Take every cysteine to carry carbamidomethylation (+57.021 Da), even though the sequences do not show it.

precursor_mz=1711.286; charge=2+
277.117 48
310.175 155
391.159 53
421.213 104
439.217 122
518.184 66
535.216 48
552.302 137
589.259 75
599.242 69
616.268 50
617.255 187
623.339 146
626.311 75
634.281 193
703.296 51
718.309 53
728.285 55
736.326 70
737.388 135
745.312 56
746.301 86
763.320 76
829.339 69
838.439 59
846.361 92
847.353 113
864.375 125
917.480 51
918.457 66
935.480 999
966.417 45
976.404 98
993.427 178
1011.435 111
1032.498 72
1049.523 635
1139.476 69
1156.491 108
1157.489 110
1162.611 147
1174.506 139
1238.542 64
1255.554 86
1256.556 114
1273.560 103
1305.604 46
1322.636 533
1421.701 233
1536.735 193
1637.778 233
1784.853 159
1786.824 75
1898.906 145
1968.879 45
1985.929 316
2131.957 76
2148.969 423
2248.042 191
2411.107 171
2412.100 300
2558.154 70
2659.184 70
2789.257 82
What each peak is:
310.175 y2
439.217 y3
552.302 y4
623.339 y5
737.388 y6
838.439 y7
935.480 y8
1049.523 y9
1162.611 y10
1322.636 y11
1421.701 y12
1536.735 y13
1637.778 y14
1784.853 y15
1898.906 y16
1985.929 y17
2148.969 y18
2248.042 y19
2411.107 y20
2558.154 y21
535.216 b5
634.281 b6
763.320 b7
864.375 b8
1011.435 b9
1174.506 b10
1273.560 b11
421.213 y3-H2O
917.480 y8-H2O
918.457 y8-NH3
1032.498 y9-NH3
1305.604 y11-NH3
1968.879 y17-NH3
2131.957 y18-NH3
518.184 b5-NH3
616.268 b6-H2O
617.255 b6-NH3
745.312 b7-H2O
746.301 b7-NH3
846.361 b8-H2O
847.353 b8-NH3
993.427 b9-H2O
1156.491 b10-H2O
1157.489 b10-NH3
1255.554 b11-H2O
1256.556 b11-NH3
277.117 internal FE
391.159 internal FEN
626.311 internal PTNALE
2412.100 y20 13C
Candidates:
* GSFENVETFYVYSNFTDVCINPTNALEYK 99%
Mods: only the fixed ones
Formula: C155H221N35O51S
Monoisotopic mass: 3420.5496 Da
Share of listed intensity explained: 90%
Measured neutral mass: 3420.557 Da

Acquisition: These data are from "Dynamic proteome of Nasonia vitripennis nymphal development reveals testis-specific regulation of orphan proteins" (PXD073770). organism=Nasonia vitripennis. The protein sample was treated with trypsin for digestion. Measurements were performed with Q Exactive HF as the instrument.